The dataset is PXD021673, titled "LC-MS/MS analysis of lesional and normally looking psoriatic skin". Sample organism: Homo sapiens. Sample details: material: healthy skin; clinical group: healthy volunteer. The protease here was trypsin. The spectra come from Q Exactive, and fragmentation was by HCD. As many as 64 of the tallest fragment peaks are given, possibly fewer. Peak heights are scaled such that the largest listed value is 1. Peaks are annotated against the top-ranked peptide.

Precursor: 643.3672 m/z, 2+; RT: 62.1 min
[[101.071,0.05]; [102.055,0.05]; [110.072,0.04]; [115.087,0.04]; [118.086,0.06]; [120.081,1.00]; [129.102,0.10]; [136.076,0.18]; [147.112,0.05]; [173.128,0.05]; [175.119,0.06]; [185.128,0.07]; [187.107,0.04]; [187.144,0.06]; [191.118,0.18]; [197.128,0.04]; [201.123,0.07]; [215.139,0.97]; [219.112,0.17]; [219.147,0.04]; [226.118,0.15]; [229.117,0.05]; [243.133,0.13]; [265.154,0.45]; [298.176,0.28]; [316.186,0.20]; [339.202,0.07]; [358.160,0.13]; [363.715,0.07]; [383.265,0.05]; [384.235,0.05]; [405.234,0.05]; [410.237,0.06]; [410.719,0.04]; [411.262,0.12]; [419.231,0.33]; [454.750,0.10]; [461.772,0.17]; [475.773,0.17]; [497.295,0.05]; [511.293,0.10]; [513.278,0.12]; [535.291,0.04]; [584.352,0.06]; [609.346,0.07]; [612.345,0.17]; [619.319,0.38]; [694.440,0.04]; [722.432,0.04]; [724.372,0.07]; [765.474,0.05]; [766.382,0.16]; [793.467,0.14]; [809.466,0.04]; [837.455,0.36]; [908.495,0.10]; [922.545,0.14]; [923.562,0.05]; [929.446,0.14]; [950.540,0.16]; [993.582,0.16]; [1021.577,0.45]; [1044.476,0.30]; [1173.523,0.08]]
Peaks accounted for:
m/z 118.086: y1 +V
m/z 265.154: y2 +F
m/z 229.117: b2 +LD
m/z 513.278: b4 +QR
m/z 612.345: b5 +V
m/z 837.455: b7 +PQ
m/z 419.231: b7++
m/z 950.540: b8 +I
m/z 475.773: b8++
m/z 1021.577: b9 +A
m/z 511.293: b9++
m/z 410.719: b7-NH3++
m/z 201.123: a2
m/z 584.352: a5
m/z 809.466: a7
m/z 922.545: a8
m/z 993.582: a9
m/z 339.202: int(PQI)
m/z 384.235: int(QRV)
m/z 410.237: int(PQIA)
m/z 101.071: immonium Q
m/z 120.081: immonium F
Leading candidate: LDQRVPQIAFV, probability 99%
PTMs: none; Elemental formula: C59H96N16O16; Monoisotopic mass: 1284.7190 Da; Protein match: Collagen alpha-3(VI) chain (COL6A3, P12111); Residues: 1739-1749; Organism: Homo sapiens; Observed mass: 1284.720 Da; Specificity: one end was not made by the enzyme; Residues the ladder does not order: L1-D2, Q3-R4, P6-Q7